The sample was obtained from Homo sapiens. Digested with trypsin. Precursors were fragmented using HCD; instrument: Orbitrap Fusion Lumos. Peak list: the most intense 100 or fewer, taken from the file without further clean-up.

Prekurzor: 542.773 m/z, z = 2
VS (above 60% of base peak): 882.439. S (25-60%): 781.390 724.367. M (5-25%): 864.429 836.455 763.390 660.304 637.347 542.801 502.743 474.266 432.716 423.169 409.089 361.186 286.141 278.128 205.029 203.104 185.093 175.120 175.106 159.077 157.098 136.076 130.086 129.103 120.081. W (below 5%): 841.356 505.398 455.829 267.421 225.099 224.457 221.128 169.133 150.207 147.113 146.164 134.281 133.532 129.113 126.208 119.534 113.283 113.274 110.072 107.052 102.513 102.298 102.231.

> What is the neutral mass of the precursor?
1083.531 Da; that is (m/z − 1.00728) times 2.

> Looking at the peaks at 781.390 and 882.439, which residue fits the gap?
Gap: 101.049 | Match: threonine (T) | Residue mass: 101.048

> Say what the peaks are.
y1+ +R: 175.120
y3+ +AN[Deamidated]: 361.186
y4+ +I: 474.266
y6+ +SY: 724.367
y7+ +G: 781.390
y8+ +T: 882.439
b2+ +TT: 203.104
y8-H2O+: 864.429
y8-H2O++: 432.716
b2-H2O+: 185.093
b3-H2O+: 286.141
internal-TG: 159.077
R immonium: 129.113
Y immonium: 136.076

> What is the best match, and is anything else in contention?
TTTGSYIAN[Deamidated]R
Match confidence: very strong, 98%